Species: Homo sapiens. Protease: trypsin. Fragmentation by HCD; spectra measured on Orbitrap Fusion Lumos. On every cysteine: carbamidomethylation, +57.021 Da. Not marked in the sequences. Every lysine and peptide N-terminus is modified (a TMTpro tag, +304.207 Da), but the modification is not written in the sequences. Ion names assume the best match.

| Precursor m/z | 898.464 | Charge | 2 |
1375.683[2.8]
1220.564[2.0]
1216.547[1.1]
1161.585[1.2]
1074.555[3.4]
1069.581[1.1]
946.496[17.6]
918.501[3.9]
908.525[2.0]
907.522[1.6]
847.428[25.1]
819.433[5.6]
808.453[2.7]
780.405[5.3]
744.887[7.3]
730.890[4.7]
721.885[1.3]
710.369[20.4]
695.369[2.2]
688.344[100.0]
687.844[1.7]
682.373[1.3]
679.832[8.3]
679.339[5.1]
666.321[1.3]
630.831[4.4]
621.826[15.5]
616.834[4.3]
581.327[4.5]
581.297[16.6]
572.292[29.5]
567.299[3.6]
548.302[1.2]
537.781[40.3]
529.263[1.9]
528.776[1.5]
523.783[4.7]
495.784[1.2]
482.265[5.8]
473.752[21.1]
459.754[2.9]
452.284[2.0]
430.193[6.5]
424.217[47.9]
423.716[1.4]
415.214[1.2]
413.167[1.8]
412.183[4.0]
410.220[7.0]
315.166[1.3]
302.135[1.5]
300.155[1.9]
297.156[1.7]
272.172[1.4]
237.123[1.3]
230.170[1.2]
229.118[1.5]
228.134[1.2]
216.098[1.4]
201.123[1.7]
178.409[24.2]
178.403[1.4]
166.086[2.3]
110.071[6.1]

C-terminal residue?
F (phenylalanine).

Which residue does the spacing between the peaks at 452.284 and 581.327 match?
The observed gap, 129.043, agrees with the residue mass of glutamate (E), 129.043.

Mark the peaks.
166.086 (y1+), 237.123 (y2+), 452.284 (b1+), 581.327 (b2+), 710.369 (b3+), 847.428 (b4+), 946.496 (b5+), 1074.555 (b6+), 537.781 (b6++), 1161.585 (b7+), 581.297 (b7++), 630.831 (b8++), 1375.683 (b9+), 688.344 (b9++), 744.887 (b10++), 780.405 (b11++), 528.776 (b6-H2O++), 529.263 (b6-NH3++), 572.292 (b7-H2O++), 621.826 (b8-H2O++), 679.339 (b9-H2O++), 679.832 (b9-NH3++), 682.373 (a3+), 819.433 (a4+), 918.501 (a5+), 201.123 (int(DI-CO)), 216.098 (int(QS)), 228.134 (int(VQ)), 229.118 (int(DI)), 297.156 (int(VQS-H2O)), 300.155 (int(DIA)), 302.135 (int(SVD)), 315.166 (int(VQS)), 430.193 (int(QSVD)), 110.071 (immonium H)

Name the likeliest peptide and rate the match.
1. FEEHVQSVDIAAF: 99%

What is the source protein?
Elongation factor 1-delta (EEF1D, P29692), residues 266 to 278.